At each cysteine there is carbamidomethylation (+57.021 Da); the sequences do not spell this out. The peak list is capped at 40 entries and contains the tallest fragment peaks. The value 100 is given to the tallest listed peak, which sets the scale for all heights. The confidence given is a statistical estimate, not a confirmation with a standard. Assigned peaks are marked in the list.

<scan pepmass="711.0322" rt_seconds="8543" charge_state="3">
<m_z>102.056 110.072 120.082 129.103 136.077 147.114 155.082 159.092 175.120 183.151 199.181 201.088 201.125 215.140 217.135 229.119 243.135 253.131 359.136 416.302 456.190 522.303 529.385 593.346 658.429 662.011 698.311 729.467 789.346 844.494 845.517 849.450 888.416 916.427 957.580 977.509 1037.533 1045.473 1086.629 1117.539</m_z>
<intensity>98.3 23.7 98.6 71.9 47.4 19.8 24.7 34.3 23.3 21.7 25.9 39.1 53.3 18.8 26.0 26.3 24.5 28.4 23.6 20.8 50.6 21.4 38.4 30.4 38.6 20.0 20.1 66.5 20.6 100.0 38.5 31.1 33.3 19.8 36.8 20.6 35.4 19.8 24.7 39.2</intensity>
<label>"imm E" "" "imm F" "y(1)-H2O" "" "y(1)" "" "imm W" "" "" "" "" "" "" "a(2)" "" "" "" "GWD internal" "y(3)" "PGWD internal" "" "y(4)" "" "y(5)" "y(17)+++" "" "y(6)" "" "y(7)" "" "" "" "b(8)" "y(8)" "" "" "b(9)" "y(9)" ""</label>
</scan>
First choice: FPGWDIEAEELDAELLRK
Posterior probability: 99%
Theoretical neutral mass: 2130.0633 Da
Error: +5.4 ppm
Cleavages seen: 10 of 17
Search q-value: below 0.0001
From protein: Large ribosomal subunit protein uL18 (RPL5, Q5AGZ7)
Protein's organism: Candida albicans
Neutral mass: 2130.075 Da
Order taken from the database: P2-A8, L16-R17

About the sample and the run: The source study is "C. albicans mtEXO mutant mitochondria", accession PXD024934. Sample species: Candida albicans. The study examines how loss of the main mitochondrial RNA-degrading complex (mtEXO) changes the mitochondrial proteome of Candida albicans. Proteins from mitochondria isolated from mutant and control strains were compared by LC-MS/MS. Cleavage enzyme: trypsin. Instrument: LTQ Orbitrap Elite, HCD.